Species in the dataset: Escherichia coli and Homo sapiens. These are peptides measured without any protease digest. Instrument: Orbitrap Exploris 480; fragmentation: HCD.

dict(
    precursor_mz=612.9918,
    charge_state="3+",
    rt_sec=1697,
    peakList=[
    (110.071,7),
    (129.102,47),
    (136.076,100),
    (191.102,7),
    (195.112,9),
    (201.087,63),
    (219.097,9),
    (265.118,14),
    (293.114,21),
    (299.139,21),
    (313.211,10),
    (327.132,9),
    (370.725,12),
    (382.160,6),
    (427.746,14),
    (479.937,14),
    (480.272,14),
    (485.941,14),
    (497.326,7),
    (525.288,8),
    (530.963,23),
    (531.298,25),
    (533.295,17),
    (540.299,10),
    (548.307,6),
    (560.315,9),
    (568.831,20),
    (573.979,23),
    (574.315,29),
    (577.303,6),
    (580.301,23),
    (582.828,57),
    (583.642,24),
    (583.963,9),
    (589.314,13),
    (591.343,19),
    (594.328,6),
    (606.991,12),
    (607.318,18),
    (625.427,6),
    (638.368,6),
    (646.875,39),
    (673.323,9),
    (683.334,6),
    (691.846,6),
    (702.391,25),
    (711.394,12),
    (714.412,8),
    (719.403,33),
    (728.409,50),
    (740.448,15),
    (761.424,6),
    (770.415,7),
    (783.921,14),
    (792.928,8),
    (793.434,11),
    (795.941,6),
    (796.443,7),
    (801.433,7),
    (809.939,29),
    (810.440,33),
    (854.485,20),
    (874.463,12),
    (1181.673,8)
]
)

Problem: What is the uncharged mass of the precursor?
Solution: (m/z − 1.00728) × 3 = 1835.954 Da.

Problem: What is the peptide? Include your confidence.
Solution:
1. (ac)-AVRKKDGGPNVKYYEA, probability 0.99

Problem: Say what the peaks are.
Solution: {"136.076": "imm(Y)", "195.112": "b2-H2O", "201.087": "y2-H2O", "219.097": "y2", "265.118": "int YE-CO", "293.114": "int YE", "299.139": "int YY-CO", "313.211": "b5(2+)", "327.132": "int YY", "370.725": "b6(2+)", "382.160": "y3", "427.746": "b8(2+)", "497.326": "b4", "533.295": "b10(2+)", "574.315": "b11-NH3(2+)", "582.828": "b11(2+)", "606.991": "p-H2O(3+)", "607.318": "p-NH3(3+)", "638.368": "b12-NH3(2+)", "646.875": "b12(2+)", "673.323": "y5", "719.403": "b13-H2O(2+)", "728.409": "b13(2+)", "740.448": "b6", "801.433": "b14-NH3(2+)", "809.939": "b14(2+)", "810.440": "b14(2+) isotope", "854.485": "b8", "874.463": "b15(2+)"}

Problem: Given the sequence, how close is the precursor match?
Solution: Error in ppm: +0.3 (calculated m/z 612.9916).

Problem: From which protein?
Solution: SWI/SNF complex subunit SMARCC2 (SMARCC2, Q8TAQ2, Homo sapiens), residues 2 to 17.